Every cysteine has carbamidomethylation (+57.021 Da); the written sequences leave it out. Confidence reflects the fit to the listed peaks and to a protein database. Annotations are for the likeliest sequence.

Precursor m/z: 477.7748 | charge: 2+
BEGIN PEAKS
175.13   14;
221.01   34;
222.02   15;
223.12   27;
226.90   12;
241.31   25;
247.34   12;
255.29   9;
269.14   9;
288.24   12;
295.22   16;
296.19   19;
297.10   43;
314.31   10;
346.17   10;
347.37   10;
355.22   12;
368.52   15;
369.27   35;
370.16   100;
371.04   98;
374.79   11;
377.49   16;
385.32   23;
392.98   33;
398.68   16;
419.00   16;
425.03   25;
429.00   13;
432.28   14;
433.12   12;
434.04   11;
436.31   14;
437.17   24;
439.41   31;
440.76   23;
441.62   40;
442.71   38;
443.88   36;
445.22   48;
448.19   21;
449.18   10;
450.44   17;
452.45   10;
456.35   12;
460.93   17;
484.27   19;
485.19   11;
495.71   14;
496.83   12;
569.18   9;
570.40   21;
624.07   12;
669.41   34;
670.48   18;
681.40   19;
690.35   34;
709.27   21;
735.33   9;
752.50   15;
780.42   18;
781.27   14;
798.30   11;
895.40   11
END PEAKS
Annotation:
175.13	y1
570.40	y5
669.41	y6
798.30	y7
385.32	b3
484.27	b4
709.27	b6
780.42	b7
269.14	b2-NH3
670.48	y6 13C
Sequence: REVVPQAR (fairly high)
Calculated monoisotopic mass: 953.5407 Da; Precursor mass error: -5.9 ppm; Share of listed intensity explained: 14%; Cleavages seen: 6 of 7; Species: Pseudomonas putida; Precursor neutral mass: 953.535 Da; Order taken from the database: P5-Q6

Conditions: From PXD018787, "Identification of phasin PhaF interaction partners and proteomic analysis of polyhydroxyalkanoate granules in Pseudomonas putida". Biological source: Pseudomonas putida KT2440. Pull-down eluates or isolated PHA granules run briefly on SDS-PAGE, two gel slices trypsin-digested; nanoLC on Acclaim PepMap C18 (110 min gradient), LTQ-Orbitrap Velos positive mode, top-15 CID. The sample: strain: KT2440; material: PHA granules; medium: M63 nitrogen-limited minimal medium with 15 mM sodium octanoate; time: 24 hours; extract: glycerol gradient granule isolation. Protease: trypsin. The instrument in this experiment was LTQ Orbitrap Velos; ions were fragmented by CID. Fragment tolerance: 0.5 m/z.